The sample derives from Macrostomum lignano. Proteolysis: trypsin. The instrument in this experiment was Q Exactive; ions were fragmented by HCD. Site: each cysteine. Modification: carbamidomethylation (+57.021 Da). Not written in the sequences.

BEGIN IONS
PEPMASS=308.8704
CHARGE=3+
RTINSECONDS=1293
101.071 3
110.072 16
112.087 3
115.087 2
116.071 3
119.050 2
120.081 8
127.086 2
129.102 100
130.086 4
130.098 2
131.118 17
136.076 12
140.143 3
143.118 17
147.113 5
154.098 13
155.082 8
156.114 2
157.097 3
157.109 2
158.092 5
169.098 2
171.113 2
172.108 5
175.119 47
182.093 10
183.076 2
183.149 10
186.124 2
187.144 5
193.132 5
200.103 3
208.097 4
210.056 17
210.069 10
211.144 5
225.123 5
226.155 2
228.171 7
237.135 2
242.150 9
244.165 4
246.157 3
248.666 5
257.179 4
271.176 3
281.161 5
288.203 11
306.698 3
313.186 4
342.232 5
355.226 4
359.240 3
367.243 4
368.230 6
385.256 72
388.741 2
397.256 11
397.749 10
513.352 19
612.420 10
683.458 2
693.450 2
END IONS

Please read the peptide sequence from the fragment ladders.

The precursor appears at m/z 308.8704 with charge 3+; its neutral mass is 923.589 Da.

The y ladder begins at 19.018 (water plus a proton) and is read from the C-terminus:
y1 175.119: +156.101 = R
y2 288.203: +113.084 = L/I
y3 385.256: +97.053 = P
y4 513.352: +128.096 = K
y5 612.420: +99.068 = V
y6 683.458: +71.038 = A
Subtract the last y ion from the whole peptide (MH+): 241.14 = possibly L/I + Q

Start at 1.007 (a proton) and follow the b series from the N-terminus:
b2 242.150: +241.143 = possibly L/I + Q
b3 313.186: +71.036 = A

Together the steps give {241.143}AVKPLR, with each open stretch written as its mass. L = Leu or Ile.

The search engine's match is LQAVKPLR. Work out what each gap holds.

- LQ: calculated 241.143, observed 241.143
The whole peptide comes to 923.592 Da, against 923.589 measured.

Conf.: 0.99
Interpreted peaks: imm. Q = 101.071; imm. R-NH3 = 112.087; y1-H2O = 157.109; y1-NH3 = 158.092; y1 = 175.119; y3 2+ = 193.132; b2-NH3 = 225.123; b2 = 242.150; y4-NH3 2+ = 248.666; y4 2+ = 257.179; y2-NH3 = 271.176; y2 = 288.203; b3 = 313.186; y6 2+ = 342.232; y3-H2O = 367.243; y3-NH3 = 368.230; y3 = 385.256; y7-NH3 2+ = 397.749; y4 = 513.352; y5 = 612.420; y6 = 683.458